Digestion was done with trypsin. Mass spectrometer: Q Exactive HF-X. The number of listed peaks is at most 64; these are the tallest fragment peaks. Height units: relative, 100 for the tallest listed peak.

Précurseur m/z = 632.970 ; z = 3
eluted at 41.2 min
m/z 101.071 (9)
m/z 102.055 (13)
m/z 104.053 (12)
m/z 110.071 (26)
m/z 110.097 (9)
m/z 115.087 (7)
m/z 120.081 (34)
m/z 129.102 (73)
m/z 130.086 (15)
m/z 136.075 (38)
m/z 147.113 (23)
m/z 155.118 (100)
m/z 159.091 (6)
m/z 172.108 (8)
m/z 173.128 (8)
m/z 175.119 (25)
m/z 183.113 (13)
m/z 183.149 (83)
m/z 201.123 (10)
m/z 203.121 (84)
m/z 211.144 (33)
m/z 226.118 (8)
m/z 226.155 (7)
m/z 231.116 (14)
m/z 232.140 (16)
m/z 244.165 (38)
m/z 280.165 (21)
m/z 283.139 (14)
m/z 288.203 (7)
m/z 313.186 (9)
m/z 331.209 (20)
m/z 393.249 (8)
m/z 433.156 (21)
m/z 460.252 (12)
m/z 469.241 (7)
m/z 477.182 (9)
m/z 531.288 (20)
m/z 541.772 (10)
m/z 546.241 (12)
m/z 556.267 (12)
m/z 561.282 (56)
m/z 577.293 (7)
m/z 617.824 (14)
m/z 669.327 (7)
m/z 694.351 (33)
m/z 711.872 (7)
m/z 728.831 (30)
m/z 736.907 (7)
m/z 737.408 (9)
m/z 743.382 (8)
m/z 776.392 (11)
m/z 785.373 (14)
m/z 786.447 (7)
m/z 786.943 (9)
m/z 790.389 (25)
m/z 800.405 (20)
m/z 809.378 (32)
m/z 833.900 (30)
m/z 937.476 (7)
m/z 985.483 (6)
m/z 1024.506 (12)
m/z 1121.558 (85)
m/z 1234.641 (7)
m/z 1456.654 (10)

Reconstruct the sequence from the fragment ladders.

Given a precursor m/z of 632.970 and a charge of 3+, the neutral mass equals 1895.888 Da.

From the C-terminus, the y series, with water plus one proton (19.018) as its origin:
y1 175.119: +156.101 = R
y2 232.140: +57.021 = G
y3 331.209: +99.069 = V
y4 460.252: +129.043 = E
y5 531.288: +71.036 = A
y6 694.351: +163.063 = Y
y7 809.378: +115.027 = D
y8 937.476: +128.098 = K
y9 1024.506: +87.030 = S
y10 1121.558: +97.052 = P
y11 1234.641: +113.083 = L/I
y12 1456.654: +222.013 = C(+119.00)
From the end of the y ladder to the whole peptide (MH+): 440.24 = residues not identified by this step

The steps fix <gap 440.24>C(cys)LPSKDYAEVGR, where a mass stands for residues that they leave open. L = Leu or Ile.

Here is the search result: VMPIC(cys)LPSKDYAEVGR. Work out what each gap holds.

- VMPI: calculated 440.246, observed 440.24
Total: 1895.894 Da calculated, 1895.888 Da from the precursor.

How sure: very likely, 90%
Peak annotations: 102.055 [immonium E], 104.053 [immonium M], 136.075 [immonium Y], 175.119 [y1], 183.149 [int. PI-28], 203.121 [a2], 211.144 [int. PI], 231.116 [b2], 232.140 [y2], 313.186 [int. PSK], 331.209 [y3], 433.156 [int. PIC(cys)], 460.252 [y4], 469.241 [y8^2], 531.288 [y5], 546.241 [int. PIC(cys)L], 556.267 [y14^3], 561.282 [y10^2], 617.824 [y11^2], 694.351 [y6], 728.831 [y12^2], 785.373 [y13^2], 809.378 [y7], 833.900 [y14^2], 937.476 [y8], 1024.506 [y9], 1121.558 [y10], 1234.641 [y11], 1456.654 [y12]